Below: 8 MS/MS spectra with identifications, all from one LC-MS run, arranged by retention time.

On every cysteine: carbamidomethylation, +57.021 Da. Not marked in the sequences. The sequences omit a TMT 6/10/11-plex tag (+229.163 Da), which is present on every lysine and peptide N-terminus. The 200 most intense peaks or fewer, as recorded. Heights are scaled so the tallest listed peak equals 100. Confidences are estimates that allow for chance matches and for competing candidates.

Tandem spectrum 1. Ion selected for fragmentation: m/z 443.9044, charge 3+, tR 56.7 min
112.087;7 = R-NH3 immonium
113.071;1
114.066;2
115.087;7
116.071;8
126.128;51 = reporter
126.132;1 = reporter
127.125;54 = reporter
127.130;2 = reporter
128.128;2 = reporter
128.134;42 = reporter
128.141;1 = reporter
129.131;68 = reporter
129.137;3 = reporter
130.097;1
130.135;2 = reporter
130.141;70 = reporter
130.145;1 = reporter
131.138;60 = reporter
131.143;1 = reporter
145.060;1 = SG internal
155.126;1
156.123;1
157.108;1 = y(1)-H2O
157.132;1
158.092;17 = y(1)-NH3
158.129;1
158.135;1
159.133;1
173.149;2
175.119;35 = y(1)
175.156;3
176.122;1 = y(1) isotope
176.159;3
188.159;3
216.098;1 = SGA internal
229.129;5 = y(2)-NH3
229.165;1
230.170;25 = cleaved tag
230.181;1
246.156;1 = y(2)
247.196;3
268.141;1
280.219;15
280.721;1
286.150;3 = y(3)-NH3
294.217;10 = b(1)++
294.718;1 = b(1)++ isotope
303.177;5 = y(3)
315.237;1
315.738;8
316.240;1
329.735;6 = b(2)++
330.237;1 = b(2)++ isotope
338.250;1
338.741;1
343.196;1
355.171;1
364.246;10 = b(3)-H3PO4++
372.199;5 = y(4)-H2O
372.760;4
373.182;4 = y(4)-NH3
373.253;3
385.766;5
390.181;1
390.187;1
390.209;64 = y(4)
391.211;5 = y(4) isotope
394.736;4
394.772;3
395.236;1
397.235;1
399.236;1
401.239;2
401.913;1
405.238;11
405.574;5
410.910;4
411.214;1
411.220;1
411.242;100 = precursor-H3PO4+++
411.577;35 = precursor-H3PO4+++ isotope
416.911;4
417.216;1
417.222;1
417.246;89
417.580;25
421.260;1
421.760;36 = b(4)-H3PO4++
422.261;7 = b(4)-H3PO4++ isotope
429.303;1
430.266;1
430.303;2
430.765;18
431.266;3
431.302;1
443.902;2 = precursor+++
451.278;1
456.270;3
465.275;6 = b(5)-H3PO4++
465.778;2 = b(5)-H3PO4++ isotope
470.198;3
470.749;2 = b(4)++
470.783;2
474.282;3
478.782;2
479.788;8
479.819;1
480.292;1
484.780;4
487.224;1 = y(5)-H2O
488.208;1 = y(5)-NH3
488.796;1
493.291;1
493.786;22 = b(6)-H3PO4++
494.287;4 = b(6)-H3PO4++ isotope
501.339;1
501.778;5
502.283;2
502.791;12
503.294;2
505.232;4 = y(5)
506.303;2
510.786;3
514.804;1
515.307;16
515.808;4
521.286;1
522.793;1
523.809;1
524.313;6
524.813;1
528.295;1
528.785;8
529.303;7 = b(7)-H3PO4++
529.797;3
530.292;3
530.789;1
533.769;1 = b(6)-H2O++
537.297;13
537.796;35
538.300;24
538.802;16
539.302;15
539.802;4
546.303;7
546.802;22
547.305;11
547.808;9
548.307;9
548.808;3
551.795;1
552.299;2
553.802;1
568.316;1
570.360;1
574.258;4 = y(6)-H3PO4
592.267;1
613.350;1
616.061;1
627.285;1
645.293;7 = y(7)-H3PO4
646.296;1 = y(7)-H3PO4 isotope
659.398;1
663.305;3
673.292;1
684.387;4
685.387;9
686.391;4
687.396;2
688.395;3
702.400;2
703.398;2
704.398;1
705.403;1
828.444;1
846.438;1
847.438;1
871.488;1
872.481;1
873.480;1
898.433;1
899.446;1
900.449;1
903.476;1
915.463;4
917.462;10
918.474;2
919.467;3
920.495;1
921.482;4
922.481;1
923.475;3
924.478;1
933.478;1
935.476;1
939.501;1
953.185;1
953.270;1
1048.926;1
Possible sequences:
1. KAS[+79.9663]DSGAR [99%]
Bond coverage: 7 of 7; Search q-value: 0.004

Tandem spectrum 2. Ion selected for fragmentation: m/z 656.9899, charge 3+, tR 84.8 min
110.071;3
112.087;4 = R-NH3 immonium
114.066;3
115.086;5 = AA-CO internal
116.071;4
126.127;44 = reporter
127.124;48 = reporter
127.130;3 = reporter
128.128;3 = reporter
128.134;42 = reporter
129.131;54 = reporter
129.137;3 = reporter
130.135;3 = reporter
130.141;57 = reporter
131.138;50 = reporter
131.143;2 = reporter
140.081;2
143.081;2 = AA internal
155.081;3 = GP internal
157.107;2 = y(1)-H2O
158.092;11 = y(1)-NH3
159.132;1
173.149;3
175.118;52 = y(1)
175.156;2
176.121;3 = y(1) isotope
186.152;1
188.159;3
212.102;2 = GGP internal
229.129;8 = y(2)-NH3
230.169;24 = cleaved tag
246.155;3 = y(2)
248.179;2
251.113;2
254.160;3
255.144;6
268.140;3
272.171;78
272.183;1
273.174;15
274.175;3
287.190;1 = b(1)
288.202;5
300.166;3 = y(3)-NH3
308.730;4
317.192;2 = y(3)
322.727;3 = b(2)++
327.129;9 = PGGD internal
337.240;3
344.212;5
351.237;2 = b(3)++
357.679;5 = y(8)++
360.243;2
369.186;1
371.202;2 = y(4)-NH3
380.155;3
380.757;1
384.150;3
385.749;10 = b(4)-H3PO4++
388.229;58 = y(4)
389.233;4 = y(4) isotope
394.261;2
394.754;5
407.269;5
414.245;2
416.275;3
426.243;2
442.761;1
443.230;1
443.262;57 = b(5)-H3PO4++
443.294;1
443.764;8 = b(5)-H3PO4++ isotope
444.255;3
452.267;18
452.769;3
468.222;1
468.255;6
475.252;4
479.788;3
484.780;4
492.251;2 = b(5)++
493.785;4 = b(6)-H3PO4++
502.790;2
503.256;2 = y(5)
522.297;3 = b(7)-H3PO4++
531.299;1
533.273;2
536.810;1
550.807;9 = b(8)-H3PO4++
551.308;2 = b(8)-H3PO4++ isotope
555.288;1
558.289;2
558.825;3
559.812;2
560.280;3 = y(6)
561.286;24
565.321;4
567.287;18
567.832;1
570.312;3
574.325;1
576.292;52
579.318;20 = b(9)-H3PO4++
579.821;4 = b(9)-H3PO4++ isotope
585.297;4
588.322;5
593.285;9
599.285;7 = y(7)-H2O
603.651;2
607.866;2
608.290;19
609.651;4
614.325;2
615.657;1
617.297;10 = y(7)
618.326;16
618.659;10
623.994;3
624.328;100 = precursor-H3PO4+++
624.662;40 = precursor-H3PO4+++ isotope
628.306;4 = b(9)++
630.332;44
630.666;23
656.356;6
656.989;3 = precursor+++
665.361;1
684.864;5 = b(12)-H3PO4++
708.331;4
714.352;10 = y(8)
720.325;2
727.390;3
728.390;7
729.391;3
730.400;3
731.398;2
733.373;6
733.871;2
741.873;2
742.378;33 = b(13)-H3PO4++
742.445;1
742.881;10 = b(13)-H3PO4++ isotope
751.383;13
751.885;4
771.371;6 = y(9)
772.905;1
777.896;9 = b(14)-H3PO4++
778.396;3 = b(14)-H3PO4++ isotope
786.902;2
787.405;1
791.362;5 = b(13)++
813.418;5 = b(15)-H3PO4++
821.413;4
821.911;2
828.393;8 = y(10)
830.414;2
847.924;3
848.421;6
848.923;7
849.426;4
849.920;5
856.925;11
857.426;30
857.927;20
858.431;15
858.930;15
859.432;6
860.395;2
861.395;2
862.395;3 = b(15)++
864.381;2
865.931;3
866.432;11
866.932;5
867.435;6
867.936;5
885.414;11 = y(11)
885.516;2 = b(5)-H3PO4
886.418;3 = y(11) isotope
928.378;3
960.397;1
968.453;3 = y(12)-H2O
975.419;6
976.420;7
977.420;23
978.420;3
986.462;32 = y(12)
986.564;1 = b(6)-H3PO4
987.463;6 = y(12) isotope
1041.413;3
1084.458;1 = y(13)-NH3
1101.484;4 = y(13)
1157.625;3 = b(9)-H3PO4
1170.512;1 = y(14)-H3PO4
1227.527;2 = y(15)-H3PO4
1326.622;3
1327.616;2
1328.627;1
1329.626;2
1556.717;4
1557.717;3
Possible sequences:
1. GKGS[+79.9663]DTGGGPGGDAAAR [98%]
Bond coverage: 16 of 16; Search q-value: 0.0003

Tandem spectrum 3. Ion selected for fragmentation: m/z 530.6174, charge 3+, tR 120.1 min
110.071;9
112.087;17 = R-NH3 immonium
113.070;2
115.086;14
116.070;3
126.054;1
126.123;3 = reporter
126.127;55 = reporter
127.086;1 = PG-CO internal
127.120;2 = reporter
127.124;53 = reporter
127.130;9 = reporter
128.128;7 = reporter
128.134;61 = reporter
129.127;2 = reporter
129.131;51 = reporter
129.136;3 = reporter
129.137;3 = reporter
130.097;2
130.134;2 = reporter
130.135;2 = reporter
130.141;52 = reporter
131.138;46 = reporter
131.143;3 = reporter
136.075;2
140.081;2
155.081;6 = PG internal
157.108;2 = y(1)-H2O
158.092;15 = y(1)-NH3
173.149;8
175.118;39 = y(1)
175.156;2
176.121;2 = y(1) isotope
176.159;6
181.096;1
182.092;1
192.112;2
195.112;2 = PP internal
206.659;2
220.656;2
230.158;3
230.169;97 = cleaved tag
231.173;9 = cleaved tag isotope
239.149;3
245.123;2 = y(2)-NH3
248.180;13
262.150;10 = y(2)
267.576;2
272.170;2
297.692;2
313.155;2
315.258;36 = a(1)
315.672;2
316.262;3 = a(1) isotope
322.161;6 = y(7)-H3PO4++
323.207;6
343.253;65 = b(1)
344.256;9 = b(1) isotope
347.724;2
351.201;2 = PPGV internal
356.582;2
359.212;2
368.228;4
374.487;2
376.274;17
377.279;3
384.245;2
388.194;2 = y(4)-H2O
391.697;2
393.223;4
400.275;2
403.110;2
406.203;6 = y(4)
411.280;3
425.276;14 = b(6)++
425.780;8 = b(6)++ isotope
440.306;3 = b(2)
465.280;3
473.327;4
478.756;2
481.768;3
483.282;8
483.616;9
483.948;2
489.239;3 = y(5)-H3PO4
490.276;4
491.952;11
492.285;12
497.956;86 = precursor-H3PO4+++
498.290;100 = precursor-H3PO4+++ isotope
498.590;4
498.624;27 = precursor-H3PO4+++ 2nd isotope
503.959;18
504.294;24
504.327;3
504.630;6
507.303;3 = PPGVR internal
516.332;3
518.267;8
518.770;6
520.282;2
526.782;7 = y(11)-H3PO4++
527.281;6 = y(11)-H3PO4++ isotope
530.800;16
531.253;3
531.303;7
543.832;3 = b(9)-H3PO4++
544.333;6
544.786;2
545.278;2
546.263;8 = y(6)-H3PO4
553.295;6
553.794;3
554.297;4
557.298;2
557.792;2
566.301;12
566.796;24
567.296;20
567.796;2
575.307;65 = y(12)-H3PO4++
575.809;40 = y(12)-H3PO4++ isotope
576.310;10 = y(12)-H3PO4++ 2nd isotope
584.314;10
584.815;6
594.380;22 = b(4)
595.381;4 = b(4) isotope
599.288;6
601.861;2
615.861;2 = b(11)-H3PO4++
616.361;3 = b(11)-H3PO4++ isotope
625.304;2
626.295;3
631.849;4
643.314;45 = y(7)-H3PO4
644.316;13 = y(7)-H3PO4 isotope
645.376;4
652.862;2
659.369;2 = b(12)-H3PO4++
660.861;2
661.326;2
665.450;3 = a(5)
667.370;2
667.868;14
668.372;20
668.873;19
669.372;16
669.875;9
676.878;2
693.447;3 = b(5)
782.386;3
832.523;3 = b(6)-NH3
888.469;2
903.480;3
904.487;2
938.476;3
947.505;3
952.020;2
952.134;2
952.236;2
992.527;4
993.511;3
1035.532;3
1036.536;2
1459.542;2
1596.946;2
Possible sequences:
1. LPPGVRPGT[+79.9663]GSSR [98%]
Bond coverage: 8 of 12; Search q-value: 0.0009

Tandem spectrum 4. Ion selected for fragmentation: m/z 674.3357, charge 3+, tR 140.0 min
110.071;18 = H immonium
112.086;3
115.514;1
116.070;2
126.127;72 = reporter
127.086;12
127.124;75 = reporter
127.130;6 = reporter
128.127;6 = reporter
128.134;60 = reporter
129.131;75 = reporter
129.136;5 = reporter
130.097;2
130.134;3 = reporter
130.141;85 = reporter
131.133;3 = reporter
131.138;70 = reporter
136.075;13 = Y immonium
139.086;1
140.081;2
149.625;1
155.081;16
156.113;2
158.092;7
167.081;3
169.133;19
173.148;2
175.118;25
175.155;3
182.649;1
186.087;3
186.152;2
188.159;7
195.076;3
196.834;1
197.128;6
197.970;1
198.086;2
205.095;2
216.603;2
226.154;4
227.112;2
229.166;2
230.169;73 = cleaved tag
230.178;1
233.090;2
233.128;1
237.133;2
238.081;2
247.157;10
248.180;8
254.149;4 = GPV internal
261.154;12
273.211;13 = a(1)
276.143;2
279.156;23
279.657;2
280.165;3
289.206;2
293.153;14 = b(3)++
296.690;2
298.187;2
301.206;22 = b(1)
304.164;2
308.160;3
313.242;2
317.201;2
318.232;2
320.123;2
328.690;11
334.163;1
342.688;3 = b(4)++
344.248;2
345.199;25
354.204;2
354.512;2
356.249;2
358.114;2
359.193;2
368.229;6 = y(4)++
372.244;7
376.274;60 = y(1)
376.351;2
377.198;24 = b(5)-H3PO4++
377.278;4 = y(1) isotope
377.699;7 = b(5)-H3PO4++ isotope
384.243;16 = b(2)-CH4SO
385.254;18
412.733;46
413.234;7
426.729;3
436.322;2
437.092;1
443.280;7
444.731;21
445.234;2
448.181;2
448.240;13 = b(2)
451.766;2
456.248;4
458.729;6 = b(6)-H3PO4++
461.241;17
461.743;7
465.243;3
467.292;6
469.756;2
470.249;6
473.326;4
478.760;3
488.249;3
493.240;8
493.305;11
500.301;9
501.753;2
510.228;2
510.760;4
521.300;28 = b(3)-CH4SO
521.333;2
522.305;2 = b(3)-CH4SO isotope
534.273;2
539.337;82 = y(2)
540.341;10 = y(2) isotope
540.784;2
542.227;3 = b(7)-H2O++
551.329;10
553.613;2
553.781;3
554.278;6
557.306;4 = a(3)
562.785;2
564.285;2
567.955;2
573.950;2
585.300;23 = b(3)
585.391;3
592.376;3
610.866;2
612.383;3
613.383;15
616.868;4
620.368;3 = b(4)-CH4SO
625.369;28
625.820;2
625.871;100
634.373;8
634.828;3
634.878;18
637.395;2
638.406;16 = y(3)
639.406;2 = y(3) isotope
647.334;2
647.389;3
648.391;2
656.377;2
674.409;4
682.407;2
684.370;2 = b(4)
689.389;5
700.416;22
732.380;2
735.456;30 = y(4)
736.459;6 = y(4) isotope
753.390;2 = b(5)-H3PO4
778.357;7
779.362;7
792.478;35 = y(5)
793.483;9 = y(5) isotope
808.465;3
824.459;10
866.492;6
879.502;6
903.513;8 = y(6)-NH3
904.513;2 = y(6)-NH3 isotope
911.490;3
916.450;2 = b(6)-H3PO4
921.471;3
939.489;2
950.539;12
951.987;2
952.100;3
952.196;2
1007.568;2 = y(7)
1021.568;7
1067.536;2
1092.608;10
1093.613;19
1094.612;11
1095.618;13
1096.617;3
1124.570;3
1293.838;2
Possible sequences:
1. AM[+15.9949]HVS[+79.9663]YSQGPVYK [98%]
Bond coverage: 10 of 12; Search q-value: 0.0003

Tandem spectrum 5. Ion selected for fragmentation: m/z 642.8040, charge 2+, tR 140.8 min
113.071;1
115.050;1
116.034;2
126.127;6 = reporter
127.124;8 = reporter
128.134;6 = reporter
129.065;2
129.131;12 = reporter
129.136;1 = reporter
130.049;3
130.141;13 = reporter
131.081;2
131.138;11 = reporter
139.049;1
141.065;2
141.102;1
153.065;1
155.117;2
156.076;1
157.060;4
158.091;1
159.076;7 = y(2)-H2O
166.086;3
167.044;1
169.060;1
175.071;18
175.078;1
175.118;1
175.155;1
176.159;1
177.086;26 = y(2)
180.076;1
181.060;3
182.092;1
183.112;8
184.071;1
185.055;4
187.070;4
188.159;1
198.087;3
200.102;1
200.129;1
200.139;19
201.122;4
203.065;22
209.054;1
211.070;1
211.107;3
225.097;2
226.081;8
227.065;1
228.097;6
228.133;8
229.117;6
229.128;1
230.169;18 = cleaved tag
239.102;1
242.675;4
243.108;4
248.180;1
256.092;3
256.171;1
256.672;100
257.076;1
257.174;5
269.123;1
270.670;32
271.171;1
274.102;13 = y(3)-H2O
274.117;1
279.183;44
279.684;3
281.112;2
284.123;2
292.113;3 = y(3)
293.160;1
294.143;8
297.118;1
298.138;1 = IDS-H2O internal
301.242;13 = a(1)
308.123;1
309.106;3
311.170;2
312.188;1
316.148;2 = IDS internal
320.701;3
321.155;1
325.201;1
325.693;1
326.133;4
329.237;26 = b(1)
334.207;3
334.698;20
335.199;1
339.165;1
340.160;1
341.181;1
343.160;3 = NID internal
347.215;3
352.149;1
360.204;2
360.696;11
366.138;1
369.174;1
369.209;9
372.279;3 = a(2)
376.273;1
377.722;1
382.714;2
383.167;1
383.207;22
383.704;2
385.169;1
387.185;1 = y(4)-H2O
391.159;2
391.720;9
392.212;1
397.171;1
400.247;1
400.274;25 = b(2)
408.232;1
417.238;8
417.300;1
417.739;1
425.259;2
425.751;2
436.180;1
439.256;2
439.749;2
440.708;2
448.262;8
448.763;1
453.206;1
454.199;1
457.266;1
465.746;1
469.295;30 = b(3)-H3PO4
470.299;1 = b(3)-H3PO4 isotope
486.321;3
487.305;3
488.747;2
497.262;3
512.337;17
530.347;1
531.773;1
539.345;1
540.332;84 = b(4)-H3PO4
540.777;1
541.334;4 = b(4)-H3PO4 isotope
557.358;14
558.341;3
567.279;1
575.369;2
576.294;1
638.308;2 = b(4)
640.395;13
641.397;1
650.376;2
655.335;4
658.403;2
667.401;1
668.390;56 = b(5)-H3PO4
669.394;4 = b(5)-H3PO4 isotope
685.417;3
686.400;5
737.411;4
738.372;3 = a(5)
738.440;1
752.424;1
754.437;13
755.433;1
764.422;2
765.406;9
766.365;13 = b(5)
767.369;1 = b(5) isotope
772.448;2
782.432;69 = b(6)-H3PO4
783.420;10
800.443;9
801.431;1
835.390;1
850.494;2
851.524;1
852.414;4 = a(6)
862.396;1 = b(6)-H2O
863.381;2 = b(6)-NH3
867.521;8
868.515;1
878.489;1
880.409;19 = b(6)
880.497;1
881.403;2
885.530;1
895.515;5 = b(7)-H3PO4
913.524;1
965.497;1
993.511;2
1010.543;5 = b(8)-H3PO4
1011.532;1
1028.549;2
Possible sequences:
1. VAS[+79.9663]AQNIDSA [99%]
Bond coverage: 7 of 9; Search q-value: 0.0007

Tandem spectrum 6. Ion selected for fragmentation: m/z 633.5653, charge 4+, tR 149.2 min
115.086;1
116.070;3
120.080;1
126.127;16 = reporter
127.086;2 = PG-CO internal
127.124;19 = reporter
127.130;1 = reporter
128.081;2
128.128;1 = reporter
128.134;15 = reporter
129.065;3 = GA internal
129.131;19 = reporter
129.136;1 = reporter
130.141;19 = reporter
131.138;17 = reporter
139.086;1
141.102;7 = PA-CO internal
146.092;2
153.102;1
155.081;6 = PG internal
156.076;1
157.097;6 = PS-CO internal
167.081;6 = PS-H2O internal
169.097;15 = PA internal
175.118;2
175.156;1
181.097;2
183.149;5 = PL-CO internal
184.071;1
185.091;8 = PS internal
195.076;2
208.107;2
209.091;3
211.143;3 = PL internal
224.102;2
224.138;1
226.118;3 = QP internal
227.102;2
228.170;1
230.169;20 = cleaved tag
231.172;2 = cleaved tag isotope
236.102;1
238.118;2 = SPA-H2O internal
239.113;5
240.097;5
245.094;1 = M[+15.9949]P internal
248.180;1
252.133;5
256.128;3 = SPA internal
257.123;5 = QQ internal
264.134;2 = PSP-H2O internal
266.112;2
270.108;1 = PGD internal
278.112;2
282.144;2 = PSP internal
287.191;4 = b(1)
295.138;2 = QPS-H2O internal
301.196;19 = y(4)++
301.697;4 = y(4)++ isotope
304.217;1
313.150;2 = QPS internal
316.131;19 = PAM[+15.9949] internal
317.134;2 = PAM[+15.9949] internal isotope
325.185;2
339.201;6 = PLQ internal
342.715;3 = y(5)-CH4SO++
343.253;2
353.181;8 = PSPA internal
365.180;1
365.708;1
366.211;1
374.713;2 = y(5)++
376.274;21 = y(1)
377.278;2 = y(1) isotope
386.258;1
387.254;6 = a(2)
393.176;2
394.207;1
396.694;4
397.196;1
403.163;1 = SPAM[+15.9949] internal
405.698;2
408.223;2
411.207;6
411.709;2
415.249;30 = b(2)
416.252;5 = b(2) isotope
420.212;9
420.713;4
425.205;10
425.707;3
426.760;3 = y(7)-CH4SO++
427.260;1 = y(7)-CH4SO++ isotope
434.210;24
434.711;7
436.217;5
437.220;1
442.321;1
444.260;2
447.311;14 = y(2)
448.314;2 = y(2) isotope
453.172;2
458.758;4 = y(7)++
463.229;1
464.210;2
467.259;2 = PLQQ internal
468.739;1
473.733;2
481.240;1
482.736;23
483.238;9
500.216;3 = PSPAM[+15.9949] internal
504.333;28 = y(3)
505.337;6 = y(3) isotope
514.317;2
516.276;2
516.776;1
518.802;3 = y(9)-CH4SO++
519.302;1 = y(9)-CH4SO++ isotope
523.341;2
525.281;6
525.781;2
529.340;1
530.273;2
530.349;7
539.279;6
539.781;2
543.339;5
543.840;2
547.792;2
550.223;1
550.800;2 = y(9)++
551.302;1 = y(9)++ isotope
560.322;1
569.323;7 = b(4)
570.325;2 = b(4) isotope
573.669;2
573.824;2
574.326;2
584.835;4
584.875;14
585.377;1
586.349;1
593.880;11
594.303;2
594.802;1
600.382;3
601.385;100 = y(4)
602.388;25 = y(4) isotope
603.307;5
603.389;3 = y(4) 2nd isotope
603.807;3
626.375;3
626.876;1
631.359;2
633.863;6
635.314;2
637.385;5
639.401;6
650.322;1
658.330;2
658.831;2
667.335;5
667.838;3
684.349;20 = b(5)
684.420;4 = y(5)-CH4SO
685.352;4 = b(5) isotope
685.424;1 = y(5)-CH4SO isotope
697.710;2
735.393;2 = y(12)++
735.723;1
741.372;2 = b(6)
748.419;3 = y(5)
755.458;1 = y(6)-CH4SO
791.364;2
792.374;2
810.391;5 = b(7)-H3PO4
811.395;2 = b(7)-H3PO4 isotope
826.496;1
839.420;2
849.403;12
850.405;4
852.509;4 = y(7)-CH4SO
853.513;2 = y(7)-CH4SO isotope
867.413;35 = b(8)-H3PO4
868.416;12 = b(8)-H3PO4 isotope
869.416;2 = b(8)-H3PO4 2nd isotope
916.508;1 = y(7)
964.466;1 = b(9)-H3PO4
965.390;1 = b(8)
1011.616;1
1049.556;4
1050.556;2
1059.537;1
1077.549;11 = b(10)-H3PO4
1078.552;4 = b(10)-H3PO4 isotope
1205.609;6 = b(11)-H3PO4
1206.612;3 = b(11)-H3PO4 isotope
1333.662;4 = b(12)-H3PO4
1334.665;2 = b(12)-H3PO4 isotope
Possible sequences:
1. GQPGDGS[+79.9663]GPLQQPSPAM[+15.9949]PGAK [99%]
Bond coverage: 14 of 20; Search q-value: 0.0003

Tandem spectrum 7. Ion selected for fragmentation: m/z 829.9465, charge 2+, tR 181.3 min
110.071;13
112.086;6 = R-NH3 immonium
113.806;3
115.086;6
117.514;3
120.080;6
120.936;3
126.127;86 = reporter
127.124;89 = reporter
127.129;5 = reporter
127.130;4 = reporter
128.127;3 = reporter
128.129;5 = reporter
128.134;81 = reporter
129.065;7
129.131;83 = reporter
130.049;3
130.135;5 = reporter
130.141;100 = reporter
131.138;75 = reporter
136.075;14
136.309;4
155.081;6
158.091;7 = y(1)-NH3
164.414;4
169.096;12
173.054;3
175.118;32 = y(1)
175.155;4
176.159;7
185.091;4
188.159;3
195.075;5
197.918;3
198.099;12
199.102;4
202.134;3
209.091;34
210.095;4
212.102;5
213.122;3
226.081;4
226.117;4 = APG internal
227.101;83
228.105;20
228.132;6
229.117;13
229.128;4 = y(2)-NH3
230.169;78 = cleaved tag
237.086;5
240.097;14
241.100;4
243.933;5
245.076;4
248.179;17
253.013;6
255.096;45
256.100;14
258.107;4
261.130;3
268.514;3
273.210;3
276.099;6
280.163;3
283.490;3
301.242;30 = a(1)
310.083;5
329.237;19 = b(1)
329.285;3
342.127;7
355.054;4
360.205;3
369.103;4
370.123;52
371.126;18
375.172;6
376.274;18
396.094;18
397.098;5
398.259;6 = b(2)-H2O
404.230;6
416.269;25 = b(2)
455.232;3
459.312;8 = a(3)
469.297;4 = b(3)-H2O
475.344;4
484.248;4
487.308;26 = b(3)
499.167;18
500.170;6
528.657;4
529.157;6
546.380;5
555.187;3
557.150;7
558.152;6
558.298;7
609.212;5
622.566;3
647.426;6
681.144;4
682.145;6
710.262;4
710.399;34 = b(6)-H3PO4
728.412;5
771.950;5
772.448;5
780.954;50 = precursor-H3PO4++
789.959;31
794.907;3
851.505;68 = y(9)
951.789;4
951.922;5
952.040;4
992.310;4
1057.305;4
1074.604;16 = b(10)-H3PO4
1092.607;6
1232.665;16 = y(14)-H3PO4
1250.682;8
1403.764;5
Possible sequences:
1. VSAPGS[+79.9663]PPLGAGLAR [90%]
Bond coverage: 5 of 14; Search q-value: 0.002

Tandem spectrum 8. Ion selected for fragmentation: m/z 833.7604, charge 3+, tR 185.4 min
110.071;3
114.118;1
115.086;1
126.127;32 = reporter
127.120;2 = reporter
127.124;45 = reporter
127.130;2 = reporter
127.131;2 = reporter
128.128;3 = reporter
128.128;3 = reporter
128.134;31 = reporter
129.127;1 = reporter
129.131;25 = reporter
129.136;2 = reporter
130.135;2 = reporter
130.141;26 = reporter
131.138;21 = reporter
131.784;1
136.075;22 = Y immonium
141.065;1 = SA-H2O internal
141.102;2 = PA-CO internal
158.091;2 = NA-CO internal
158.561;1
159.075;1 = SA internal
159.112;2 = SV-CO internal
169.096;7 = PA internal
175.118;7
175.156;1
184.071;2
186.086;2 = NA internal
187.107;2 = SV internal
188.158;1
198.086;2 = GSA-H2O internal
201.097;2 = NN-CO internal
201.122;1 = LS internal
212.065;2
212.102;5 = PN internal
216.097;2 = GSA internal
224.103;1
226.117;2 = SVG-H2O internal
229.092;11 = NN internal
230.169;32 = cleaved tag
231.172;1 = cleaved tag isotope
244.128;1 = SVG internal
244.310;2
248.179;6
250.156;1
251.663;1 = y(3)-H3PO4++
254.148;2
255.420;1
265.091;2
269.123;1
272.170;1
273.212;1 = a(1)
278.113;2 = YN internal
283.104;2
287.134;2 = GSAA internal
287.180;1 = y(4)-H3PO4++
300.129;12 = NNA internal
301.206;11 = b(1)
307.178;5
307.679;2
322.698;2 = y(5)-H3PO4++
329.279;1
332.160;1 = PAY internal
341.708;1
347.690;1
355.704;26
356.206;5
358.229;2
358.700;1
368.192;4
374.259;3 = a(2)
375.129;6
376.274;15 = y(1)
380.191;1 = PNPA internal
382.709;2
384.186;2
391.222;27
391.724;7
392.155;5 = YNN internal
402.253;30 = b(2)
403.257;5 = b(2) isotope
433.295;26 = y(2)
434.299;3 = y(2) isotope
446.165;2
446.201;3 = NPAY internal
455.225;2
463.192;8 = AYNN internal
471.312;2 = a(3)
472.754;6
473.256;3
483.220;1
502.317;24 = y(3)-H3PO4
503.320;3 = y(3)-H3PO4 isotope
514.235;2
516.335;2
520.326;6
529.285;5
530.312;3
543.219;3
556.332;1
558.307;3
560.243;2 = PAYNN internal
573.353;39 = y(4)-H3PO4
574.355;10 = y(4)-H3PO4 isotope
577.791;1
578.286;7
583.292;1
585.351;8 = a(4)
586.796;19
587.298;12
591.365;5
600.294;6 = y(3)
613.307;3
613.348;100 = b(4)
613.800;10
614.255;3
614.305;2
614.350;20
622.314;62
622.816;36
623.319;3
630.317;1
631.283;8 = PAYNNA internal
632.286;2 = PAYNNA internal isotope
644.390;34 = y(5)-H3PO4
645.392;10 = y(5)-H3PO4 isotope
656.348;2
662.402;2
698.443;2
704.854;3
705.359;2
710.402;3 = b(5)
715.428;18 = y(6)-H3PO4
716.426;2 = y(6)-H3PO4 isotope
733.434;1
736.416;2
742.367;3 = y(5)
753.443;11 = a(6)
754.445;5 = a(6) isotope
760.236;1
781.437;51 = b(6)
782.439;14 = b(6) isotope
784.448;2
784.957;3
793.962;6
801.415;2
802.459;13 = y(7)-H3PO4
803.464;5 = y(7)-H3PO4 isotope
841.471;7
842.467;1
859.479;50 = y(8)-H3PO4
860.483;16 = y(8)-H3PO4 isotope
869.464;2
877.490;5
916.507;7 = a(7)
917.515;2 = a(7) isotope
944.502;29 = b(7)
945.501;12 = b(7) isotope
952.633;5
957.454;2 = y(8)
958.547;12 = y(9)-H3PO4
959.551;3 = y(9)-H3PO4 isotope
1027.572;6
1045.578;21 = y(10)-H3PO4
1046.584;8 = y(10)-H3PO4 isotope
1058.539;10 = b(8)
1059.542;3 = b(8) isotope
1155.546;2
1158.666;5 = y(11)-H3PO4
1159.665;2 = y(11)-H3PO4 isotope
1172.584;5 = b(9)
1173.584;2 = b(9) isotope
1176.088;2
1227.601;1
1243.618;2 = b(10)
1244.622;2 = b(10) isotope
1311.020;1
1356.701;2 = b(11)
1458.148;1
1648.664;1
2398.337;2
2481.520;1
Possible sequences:
1. ATPNPAYNNALSVGSAAAS[+79.9663]GK [99%]
Bond coverage: 15 of 20

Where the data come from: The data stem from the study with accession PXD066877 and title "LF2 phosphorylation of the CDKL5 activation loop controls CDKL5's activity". The analysed material came from Chlamydomonas reinhardtii. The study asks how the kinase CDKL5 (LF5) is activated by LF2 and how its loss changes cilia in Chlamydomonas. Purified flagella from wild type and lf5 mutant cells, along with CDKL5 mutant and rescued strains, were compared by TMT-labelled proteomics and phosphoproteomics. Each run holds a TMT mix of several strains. Conditions of this sample: method: TMT 6-plex, Q Exactive Plus. Proteolysis: trypsin. Fragmented using HCD.